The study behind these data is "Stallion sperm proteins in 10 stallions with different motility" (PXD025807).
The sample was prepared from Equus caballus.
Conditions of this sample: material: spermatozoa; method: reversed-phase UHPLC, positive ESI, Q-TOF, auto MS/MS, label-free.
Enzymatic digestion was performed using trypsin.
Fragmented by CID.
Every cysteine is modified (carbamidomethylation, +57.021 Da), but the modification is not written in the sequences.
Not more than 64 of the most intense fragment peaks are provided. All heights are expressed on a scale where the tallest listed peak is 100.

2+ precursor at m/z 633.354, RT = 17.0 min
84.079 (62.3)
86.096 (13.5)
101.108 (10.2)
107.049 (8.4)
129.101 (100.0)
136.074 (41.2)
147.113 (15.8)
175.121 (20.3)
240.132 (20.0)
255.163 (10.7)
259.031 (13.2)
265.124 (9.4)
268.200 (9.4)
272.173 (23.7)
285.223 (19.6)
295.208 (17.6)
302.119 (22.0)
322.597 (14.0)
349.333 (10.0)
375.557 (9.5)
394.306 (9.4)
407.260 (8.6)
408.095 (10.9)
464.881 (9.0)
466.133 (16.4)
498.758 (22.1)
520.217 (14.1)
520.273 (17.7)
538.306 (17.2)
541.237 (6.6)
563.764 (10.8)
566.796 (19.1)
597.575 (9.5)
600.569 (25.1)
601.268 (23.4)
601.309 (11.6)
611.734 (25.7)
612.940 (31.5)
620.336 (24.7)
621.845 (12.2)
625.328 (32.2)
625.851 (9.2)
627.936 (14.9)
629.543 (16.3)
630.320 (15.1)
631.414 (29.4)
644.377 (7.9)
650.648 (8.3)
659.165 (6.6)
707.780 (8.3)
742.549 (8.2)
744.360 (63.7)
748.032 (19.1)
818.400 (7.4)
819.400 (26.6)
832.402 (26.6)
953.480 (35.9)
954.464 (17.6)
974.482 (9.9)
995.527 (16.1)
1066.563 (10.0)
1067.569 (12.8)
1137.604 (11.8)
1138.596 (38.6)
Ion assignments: 175.121 is y1 +R, 272.173 is y2 +P, 953.480 is y9, 1066.563 is y10 +I, 1137.604 is y11 +A, 620.336 is b6, 295.208 is b3-H2O, 101.108 is a1, 84.079 is immonium K-NH3, 86.096 is immonium L/I, 136.074 is immonium Y, 1067.569 is y10+i
Assignment: KAISGYAGFVPR
Posterior probability: 0.99
Calculated mass: 1264.6928 Da
Matched intensity: 23%
From protein: Ciliary microtubule inner protein 2A (CIMIP2A, F6ZE89)
Residues: 217-228
Observed mass: 1264.693 Da